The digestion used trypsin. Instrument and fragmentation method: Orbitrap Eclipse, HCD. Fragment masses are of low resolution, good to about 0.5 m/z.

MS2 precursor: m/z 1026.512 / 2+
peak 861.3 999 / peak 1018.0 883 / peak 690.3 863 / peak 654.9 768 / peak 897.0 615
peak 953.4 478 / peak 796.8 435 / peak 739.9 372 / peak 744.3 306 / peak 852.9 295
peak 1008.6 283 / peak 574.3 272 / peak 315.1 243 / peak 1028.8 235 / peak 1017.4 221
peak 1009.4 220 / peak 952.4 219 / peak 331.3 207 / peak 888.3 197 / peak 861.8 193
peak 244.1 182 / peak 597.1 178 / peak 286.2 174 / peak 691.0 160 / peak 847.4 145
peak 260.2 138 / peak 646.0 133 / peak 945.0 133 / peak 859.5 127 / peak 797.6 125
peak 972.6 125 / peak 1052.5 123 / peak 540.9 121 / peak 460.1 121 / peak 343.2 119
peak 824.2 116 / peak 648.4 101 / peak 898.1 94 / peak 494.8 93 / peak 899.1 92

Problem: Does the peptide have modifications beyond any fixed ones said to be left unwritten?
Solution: No.

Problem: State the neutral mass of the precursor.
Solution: Result 2051.009 Da; calc: (m/z − 1.00728) × 2.

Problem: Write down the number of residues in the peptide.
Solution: 18 residues in total.

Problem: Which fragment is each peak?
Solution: [(260.2, "y2"), (286.2, "b2"), (331.3, "y3"), (460.1, "y4"), (540.9, "b9²⁺"), (574.3, "y5"), (654.9, "b11²⁺"), (690.3, "b12²⁺"), (739.9, "b13²⁺"), (744.3, "y7"), (824.2, "b7"), (859.5, "y8"), (861.3, "b15²⁺"), (897.0, "b16²⁺"), (952.4, "b8"), (953.4, "b17²⁺"), (972.6, "y9"), (1017.4, "parent-H2O²⁺"), (1052.5, "a9")]

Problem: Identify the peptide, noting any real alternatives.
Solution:
#1 REHASNEQQLDAVNEAIK (almost certain, 99%)

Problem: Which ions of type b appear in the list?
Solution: b2, b7, b8, b9, b11, b12, b13, b15, b16 and b17.

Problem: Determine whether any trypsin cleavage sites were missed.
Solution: Yes, 1: after R1.

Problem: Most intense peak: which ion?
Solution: Identity of m/z 861.3: b15²⁺ - the first 15 residues (REHASNEQQLDAVNE), charge 2+.

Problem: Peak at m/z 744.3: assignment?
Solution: m/z 744.3 corresponds to y7, i.e. the last 7 residues (AVNEAIK), charge 1+.